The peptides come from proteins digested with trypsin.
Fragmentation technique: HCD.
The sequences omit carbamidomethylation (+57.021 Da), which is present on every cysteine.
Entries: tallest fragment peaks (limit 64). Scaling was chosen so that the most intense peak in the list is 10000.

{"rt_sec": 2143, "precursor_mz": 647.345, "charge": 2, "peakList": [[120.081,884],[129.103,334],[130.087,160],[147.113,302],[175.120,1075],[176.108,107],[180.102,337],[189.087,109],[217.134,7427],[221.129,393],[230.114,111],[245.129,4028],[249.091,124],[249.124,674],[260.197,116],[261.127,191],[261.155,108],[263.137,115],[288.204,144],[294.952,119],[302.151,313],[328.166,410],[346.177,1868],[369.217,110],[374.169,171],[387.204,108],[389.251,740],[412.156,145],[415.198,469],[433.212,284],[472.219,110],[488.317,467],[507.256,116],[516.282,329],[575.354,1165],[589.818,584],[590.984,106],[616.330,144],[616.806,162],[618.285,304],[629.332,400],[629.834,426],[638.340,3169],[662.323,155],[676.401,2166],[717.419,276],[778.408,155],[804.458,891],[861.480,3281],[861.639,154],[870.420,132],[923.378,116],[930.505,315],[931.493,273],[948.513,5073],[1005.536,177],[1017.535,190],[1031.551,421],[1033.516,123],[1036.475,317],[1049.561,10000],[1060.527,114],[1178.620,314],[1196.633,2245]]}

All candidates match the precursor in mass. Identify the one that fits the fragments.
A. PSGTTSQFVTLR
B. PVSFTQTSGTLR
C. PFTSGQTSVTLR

Option C.

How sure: confident, 99%
Ions assigned:
175.120,y1
288.204,y2
389.251,y3
488.317,y4
575.354,y5
676.401,y6
804.458,y7
861.480,y8
948.513,y9
1049.561,y10
1196.633,y11
245.129,b2
346.177,b3
433.212,b4
618.285,b6
930.505,y9-H2O
931.493,y9-NH3
1031.551,y10-H2O
516.282,y10-H2O^2
1178.620,y11-H2O
589.818,y11-H2O^2
328.166,b3-H2O
415.198,b4-H2O
472.219,b5-H2O
217.134,a2
638.340,precursor-H2O^2
189.087,int(TS)
221.129,int(FT-CO)
230.114,int(QT)
249.124,int(FT)
374.169,int(TSGQ)
120.081,Imm-F